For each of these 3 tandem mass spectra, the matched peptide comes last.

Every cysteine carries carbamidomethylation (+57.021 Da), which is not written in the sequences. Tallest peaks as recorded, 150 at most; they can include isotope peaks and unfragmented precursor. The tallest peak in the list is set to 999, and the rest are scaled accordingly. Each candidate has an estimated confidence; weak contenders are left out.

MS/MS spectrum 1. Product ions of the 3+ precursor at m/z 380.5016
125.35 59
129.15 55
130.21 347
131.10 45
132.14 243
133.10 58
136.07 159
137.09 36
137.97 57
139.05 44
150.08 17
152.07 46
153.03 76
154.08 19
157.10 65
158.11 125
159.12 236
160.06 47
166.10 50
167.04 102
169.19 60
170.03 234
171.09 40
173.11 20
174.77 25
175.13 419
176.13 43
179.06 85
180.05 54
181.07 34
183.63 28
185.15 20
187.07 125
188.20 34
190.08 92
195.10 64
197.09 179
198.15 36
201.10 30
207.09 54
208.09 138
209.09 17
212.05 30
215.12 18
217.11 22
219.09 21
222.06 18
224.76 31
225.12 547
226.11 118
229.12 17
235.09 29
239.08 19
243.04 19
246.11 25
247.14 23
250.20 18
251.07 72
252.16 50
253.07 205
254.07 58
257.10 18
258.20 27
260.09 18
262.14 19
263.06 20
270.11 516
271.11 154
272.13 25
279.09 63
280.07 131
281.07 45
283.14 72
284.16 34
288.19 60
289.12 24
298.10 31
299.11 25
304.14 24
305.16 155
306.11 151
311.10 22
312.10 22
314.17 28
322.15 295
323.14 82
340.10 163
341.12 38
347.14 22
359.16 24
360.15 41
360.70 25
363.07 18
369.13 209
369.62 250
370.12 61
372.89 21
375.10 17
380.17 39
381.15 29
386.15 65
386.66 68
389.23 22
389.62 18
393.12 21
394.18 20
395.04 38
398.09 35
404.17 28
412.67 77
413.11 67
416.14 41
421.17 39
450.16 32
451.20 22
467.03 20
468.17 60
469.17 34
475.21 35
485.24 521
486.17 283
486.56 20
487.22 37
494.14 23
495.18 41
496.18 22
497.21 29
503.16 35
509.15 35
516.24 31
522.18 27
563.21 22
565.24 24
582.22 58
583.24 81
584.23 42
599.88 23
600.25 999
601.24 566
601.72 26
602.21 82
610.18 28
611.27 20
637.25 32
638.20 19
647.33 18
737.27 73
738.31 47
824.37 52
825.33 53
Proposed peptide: EWSHDYFR
Reliability: 99%
Alternatives: none
Mass error: -0.2 ppm | Bonds covered: 6 of 7 | Precursor neutral mass: 1138.483 Da
Peak annotations:
  136.07 imm. Y
  158.11 y1-NH3
  159.12 imm. W
  175.13 y1
  305.16 y2-NH3
  322.15 y2
  369.62 y5^2
  485.24 y3
  583.24 y4-NH3
  584.23 y4-NH3+i
  600.25 y4
  737.27 y5
  824.37 y6

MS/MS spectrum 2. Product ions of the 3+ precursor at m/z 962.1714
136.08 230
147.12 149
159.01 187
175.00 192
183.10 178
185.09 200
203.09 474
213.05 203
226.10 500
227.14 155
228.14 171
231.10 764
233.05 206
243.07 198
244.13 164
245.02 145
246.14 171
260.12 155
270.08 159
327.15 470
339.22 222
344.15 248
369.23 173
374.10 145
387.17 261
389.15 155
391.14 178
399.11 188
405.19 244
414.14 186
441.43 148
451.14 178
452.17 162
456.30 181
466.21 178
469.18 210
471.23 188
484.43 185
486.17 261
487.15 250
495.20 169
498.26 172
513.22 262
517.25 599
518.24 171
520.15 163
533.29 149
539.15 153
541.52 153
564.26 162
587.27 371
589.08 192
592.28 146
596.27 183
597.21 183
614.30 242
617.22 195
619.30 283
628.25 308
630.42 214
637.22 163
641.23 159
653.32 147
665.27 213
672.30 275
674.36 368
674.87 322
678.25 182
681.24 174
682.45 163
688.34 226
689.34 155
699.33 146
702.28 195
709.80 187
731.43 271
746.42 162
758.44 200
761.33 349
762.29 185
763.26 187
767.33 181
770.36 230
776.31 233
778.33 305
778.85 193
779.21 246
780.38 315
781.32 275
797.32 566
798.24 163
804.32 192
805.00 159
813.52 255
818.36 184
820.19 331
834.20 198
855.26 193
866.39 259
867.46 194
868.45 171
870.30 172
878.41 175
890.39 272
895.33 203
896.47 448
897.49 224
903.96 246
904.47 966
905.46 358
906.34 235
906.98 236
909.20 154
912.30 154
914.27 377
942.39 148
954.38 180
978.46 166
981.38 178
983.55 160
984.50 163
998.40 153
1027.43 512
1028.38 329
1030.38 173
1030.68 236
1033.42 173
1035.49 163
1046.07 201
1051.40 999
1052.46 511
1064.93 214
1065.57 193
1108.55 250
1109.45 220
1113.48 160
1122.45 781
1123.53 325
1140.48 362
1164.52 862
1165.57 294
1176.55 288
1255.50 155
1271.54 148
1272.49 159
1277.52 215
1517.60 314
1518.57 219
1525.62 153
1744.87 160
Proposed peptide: VGLQQDRVPEPQIM(ox)IIFGASGDLTQR
Reliability: 90%
Alternatives: none
Mass error: +0.4 ppm | Bonds covered: 13 of 25 | Precursor neutral mass: 2883.492 Da
Peak annotations:
  175.00 y1
  270.08 b3
  387.17 y3-NH3
  399.11 b7^2
  498.26 a5
  517.25 y4
  518.24 y4+i
  614.30 y5-H2O
  641.23 b6
  672.30 y6-NH3
  674.36 b12^2
  689.34 y6
  776.31 y7
  780.38 b7-NH3
  797.32 b7
  798.24 b7+i
  804.32 b14^2
  878.41 b8-H2O
  896.47 b8
  897.49 b8+i
  904.47 y9
  905.46 y9+i
  1033.42 y10-H2O
  1051.40 y10
  1052.46 y10+i
  1122.45 b10 or y20^2
  1164.52 y11
  1165.57 y11+i
  1277.52 y12

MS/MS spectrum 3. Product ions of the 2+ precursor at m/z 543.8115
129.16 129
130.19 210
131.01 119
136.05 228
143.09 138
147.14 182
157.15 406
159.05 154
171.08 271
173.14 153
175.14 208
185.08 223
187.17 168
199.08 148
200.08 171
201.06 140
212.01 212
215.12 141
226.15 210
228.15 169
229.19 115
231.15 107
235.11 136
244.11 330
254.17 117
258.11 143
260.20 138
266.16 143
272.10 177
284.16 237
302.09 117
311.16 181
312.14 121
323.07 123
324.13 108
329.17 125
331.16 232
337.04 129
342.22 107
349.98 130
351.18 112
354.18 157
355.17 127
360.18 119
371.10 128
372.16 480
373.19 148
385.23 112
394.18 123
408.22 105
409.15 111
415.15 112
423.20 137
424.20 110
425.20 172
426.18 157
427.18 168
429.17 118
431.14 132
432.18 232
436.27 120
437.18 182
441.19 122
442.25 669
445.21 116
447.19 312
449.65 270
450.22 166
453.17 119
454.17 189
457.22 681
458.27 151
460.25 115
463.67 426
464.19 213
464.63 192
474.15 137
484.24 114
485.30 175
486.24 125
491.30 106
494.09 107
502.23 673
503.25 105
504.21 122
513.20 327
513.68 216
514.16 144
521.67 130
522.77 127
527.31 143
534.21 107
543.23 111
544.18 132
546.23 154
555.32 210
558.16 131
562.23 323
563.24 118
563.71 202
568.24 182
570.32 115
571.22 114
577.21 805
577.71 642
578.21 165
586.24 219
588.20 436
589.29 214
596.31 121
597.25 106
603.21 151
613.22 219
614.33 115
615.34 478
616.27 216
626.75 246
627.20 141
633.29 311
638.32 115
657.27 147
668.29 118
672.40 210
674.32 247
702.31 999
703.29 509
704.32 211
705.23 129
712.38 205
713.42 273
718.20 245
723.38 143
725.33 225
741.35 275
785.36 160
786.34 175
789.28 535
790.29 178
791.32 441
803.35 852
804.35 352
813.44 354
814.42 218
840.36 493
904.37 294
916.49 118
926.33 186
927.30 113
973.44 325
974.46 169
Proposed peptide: LGLTSIGNSPK
Reliability: 99%
Alternatives: none
Mass error: +0.3 ppm | Bonds covered: 10 of 10 | Precursor neutral mass: 1085.608 Da
Peak annotations:
  143.09 a2
  147.14 y1
  171.08 b2
  226.15 y2-H2O
  244.11 y2
  266.16 b3-H2O
  284.16 b3
  331.16 y3
  385.23 b4
  427.18 y4-H2O
  445.21 y4
  454.17 b5-H2O
  502.23 y5
  503.25 y5+i
  615.34 y6
  616.27 y6+i
  702.31 y7
  703.29 y7+i
  803.35 y8
  804.35 y8+i
  916.49 y9
  973.44 y10
  974.46 y10+i

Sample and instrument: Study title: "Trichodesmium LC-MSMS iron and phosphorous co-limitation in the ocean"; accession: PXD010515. The sample comes from Trichodesmium erythraeum IMS101. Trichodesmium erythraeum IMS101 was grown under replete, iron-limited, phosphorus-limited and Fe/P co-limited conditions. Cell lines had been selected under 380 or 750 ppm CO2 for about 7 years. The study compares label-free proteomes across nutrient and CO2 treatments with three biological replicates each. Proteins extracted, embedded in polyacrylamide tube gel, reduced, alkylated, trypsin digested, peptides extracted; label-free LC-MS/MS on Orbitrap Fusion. Sample details: strain: IMS101. Proteins were digested with trypsin. The spectra were recorded on Orbitrap Fusion. Expect fragment mass errors of up to 0.5 m/z.